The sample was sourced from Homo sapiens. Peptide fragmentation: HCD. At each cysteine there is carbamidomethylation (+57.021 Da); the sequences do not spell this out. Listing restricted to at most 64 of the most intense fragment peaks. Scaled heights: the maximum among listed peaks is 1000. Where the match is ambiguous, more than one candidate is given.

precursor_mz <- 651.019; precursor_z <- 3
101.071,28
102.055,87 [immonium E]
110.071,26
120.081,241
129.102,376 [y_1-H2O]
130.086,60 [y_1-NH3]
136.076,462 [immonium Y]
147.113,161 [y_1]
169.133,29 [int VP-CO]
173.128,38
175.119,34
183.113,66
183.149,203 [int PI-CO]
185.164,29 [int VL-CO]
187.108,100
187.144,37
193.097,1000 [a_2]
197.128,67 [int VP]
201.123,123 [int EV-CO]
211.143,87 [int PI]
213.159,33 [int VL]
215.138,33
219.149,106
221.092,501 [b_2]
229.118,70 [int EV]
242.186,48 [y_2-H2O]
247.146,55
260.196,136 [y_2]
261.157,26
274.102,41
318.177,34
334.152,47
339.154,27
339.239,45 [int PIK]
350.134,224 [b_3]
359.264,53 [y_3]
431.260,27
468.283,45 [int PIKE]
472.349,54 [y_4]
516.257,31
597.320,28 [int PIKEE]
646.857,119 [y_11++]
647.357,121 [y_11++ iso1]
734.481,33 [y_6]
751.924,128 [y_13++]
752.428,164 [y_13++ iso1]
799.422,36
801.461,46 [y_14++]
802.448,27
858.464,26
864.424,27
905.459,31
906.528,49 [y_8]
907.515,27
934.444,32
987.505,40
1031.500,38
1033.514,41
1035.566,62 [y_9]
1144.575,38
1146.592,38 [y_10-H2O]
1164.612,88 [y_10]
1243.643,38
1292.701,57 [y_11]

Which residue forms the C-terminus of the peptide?
The residue is lysine (K).

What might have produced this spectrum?
GYEVPIKEEGDYVLVLK
Certainty: near certain, 99%
Close rivals: none